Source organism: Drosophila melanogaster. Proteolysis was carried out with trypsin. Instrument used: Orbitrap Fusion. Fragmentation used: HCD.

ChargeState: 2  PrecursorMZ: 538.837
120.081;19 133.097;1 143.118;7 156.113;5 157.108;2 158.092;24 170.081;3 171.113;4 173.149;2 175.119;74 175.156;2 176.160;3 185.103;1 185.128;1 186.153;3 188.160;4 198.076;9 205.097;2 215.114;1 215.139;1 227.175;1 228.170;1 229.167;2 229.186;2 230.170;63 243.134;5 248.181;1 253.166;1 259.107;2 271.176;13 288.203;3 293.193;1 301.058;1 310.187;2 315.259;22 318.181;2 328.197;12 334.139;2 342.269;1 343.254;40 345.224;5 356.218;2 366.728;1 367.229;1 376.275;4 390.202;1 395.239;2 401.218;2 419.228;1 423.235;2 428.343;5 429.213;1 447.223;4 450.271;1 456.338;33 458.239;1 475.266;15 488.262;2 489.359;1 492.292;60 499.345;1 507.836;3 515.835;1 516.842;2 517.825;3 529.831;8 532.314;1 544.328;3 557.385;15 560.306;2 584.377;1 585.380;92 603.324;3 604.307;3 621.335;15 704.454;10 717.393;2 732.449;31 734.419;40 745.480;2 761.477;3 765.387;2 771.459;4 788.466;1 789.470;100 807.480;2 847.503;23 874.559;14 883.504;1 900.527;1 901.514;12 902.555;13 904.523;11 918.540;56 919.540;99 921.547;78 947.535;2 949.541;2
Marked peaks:
* 789.470 = b5
* 585.380 = b3
* 175.119 = y1
* 230.170 = intact tag
* 492.292 = y4
* 343.254 = b1
* 734.419 = y6
* 456.338 = b2
* 732.449 = b4
* 158.092 = y1-NH3
* 315.259 = a1
* 120.081 = immonium F
* 621.335 = y5
* 475.266 = y4-NH3
* 557.385 = a3
* 874.559 = a6
* 271.176 = y2-NH3
* 902.555 = b6
* 328.197 = y3-NH3
* 704.454 = a4
* 529.831 = precursor-H2O 2+
* 143.118 = internal GL-CO
* 243.134 = internal LE
* 428.343 = a2
* 345.224 = y3
* 771.459 = b5-H2O
* 447.223 = internal LEFG
* 171.113 = internal GL
* 604.307 = y5-NH3
* 288.203 = y2
* 761.477 = a5
* 603.324 = y5-H2O
* 205.097 = internal FG
* 334.139 = internal EFG
* 717.393 = y6-NH3
* 318.181 = internal FGL
* 157.108 = y1-H2O
* 390.202 = internal LEF
* 215.139 = internal LE-CO
Sequence: [+229.1629]-LLEFGLR (prob. 99%)
Mods: a TMT 6/10/11-plex tag on the N-terminus | Molecular formula: C48[13C]4H86N11[15N]O12 | Theoretical neutral mass: 1075.6593 Da | Bonds covered: 6 of 6 | Organism: Drosophila melanogaster | Residues whose order the peaks leave open: none